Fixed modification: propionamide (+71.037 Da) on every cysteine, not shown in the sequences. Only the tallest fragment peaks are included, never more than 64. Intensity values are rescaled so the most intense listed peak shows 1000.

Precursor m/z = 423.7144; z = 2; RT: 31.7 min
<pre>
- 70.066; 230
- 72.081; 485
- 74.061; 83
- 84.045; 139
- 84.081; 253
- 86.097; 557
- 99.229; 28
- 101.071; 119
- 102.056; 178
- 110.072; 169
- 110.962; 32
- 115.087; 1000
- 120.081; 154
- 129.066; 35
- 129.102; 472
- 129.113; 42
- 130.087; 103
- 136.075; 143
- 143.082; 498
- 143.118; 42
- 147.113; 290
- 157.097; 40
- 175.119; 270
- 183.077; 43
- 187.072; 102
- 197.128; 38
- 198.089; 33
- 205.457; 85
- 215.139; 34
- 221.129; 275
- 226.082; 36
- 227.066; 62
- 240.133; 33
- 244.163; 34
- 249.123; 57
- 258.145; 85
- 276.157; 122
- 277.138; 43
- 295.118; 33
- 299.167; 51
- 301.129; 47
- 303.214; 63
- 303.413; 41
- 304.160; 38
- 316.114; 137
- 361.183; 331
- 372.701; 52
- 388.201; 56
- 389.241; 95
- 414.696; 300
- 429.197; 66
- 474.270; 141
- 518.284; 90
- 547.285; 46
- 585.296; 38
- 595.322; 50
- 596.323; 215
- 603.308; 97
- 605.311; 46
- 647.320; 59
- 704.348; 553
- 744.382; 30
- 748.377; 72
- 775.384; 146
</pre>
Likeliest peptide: AAGEELEK
Probability: 0.99
Modified residues: none; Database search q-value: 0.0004; Measured neutral mass: 845.414 Da; Order not shown by the fragments: none
Labelled peaks: 115.087: a(2); 86.097: imm L/I; 704.348: y(6); 143.082: b(2); 129.102: y(1)-H2O; 147.113: y(1); 84.081: imm K-NH3; 102.056: imm E; 775.384: y(7); 84.045: imm E-H2O; 316.114: int(GEE); 276.157: y(2); 130.087: y(1)-NH3; 389.241: y(3); 518.284: y(4); 258.145: y(2)-H2O; 429.197: int(GEEL); 647.320: y(5); 388.201: y(7)²⁺

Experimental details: This one is from Homo sapiens. Sample conditions: material: anti-Flag immunoprecipitate from whole-cell lysate; extract: Flag affinity pull-down, SDS-PAGE gel bands. Protease: trypsin. MS instrument: Q Exactive HF | fragmentation: HCD.